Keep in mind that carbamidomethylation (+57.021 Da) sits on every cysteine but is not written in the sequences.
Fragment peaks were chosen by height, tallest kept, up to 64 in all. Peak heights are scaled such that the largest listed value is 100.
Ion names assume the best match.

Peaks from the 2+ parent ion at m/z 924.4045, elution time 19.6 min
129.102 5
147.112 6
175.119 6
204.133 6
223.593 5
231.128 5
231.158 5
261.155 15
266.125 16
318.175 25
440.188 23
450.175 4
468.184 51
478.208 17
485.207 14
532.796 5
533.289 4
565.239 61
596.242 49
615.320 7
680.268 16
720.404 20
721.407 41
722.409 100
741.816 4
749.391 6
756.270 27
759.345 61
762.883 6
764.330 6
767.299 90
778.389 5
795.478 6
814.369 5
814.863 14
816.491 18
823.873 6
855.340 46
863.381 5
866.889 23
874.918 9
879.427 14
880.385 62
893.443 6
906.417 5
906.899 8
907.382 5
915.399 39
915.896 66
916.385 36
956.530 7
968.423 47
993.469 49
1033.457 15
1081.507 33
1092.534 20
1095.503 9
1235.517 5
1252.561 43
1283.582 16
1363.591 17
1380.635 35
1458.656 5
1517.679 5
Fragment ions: 147.112 = y1 +K | 204.133 = y2 +G | 261.155 = y3 +G | 318.175 = y4 +G | 478.208 = y5 +C | 565.239 = y6 +S | 680.268 = y7 +D | 767.299 = y8 +S | 880.385 = y9 +I | 993.469 = y10 +I | 1092.534 = y11 +V | 1252.561 = y12 +C | 1380.635 = y13 +Q | 1517.679 = y14 +H | 759.345 = y14++ | 866.889 = y16++ +SQ | 468.184 = b4 | 596.242 = b5 +Q | 756.270 = b6 +C | 855.340 = b7 +V | 968.423 = b8 +I | 1081.507 = b9 +I | 1283.582 = b11 +SD | 129.102 = y1-H2O | 1363.591 = y13-NH3 | 814.369 = y15-H2O++ | 814.863 = y15-NH3++ | 450.175 = b4-H2O | 440.188 = a4 | 915.399 = precursor-H2O++ | 915.896 = precursor-NH3++ | 266.125 = int(QH)
Suggested sequence: DSQHQCVIISDSCGGGK (very strong, 99%)
Modified residues: only the fixed ones
Molecular formula: C72H118N24O29S2
Precursor mass error: +0.4 ppm
Cleavages seen: 15 of 16
Residues the ladder does not order: S2-Q3

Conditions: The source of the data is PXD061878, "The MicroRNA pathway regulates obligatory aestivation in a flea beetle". Source species: Psylliodes chrysocephalus. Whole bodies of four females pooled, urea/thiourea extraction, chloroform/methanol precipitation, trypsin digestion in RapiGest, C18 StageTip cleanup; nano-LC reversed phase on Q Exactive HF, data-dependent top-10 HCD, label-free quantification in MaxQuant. Sample conditions: material: whole body, adult females (pool of 4). enzyme=trypsin. The peptide ions were fragmented by HCD.